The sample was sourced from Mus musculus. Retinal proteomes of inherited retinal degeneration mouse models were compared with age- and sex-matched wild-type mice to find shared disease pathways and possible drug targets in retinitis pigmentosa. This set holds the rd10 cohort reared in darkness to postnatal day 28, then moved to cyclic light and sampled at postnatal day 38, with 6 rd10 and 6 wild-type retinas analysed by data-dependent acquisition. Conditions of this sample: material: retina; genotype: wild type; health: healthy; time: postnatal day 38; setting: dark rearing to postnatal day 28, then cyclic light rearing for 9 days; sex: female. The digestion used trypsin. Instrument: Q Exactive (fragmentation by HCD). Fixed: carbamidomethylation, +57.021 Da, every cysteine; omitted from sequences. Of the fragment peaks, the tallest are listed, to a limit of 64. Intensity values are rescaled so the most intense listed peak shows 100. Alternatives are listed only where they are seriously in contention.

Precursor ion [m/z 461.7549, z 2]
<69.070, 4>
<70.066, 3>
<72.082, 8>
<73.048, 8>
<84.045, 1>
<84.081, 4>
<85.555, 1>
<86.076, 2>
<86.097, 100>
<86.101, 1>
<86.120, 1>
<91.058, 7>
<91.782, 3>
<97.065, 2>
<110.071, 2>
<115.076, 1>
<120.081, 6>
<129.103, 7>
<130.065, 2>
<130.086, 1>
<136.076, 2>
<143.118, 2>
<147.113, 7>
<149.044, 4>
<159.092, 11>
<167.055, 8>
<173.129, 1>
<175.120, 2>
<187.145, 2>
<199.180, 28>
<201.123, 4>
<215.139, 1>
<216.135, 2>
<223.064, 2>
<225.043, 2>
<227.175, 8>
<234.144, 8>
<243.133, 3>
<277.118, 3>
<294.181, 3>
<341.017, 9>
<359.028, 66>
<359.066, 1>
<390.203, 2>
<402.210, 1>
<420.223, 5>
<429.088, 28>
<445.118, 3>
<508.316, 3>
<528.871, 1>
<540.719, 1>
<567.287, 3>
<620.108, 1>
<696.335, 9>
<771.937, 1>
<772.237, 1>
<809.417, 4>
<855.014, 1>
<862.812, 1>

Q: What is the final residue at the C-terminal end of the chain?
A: Lysine (K)

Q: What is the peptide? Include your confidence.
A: ILEFWSK (confidence 0.99)

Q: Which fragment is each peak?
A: 84.045 Imm-E-H2O, 84.081 Imm-K-NH3, 86.097 Imm-L/I, 120.081 Imm-F, 129.103 y1-H2O, 130.086 y1-NH3, 147.113 y1, 159.092 Imm-W, 199.180 a2, 215.139 int LE-CO, 216.135 y2-H2O, 227.175 b2, 234.144 y2, 243.133 int LE, 277.118 int EF, 390.203 int LEF, 402.210 y3-H2O, 420.223 y3, 567.287 y4, 696.335 y5, 809.417 y6

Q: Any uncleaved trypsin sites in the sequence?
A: Zero missed sites.

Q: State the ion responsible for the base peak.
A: m/z 86.097 is due to Imm-L/I, that is, the immonium ion of leucine or isoleucine.